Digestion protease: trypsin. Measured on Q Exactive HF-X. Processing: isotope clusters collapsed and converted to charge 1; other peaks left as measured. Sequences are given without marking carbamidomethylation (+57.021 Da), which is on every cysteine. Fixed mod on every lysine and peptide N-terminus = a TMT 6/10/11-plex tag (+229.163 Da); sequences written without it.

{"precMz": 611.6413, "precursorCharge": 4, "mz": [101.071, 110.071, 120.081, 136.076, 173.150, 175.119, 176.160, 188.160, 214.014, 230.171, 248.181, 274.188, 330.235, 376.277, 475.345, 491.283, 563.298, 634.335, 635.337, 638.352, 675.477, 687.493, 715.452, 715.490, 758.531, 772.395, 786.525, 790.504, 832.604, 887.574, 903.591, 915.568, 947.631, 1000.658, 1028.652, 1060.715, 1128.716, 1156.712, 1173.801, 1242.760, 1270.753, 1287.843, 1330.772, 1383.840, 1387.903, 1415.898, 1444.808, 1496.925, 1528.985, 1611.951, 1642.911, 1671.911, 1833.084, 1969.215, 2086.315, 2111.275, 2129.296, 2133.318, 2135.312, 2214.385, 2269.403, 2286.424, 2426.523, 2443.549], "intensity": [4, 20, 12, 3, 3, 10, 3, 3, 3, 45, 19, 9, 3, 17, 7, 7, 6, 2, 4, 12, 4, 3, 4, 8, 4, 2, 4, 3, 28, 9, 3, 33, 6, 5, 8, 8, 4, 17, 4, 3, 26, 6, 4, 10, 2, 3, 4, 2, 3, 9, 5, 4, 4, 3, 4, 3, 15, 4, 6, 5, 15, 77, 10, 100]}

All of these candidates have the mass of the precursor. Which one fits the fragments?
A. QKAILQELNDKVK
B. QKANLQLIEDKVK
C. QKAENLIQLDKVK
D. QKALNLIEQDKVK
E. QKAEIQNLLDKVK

E: QKAEIQNLLDKVK. Tally of matched b and y ions: 10 for A, 10 for B, 14 for C, 10 for D and 20 for E.

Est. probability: 0.99
Peak identities:
101.071	Imm-Q
230.171	intact tag
330.235	a1
376.277	y1
475.345	y2
687.493	a2
715.490	b2
758.531	a3
786.525	b3
832.604	y3
887.574	a4
915.568	b4
947.631	y4
1000.658	a5
1028.652	b5
1060.715	y5
1128.716	a6
1156.712	b6
1173.801	y6
1242.760	a7
1270.753	b7
1287.843	y7
1383.840	b8
1415.898	y8
1496.925	b9
1528.985	y9
1611.951	b10
1969.215	b11
2086.315	y12
2443.549	prec